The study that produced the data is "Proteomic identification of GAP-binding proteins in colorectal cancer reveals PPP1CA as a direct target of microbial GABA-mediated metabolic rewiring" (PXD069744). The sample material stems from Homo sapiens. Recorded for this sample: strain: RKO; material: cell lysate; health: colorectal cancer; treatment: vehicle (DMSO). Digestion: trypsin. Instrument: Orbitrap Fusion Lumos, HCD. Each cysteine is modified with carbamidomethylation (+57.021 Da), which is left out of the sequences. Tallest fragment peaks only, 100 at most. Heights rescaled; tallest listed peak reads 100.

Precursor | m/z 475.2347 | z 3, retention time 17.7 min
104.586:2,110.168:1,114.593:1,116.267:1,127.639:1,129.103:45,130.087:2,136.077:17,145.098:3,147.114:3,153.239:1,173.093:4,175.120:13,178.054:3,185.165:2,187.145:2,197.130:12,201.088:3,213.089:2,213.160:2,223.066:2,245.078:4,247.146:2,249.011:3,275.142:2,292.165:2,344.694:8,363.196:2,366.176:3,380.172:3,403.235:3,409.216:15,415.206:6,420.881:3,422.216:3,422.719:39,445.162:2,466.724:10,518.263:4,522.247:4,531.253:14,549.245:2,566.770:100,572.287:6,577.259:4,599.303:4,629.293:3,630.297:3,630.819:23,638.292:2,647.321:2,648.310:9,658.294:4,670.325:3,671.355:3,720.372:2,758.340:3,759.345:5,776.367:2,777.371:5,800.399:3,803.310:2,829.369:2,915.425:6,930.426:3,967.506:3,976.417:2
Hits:
- YKAEDEVQ[Deamidated]RER	0.95
Modifications: deamidation on Q8; Elemental formula: C59H94N18O23; Error: +5.9 ppm; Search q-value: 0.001
Peak labels:
y9^2 566.770
y10^2 630.819
imm Y 136.077
y6^2 409.216
y8^2 531.253
y1 175.120
y7^2 466.724
y5^2 344.694
y7-NH3 915.425
y4-NH3 572.287
internal-ED 245.078
y8-H2O^2 522.247
internal-AE-CO 173.093
y10^3 420.881
y6-NH3 800.399
y5-NH3 671.355
internal-AE 201.088
b2-NH3 275.142
internal-AEDE 445.162
b2 292.165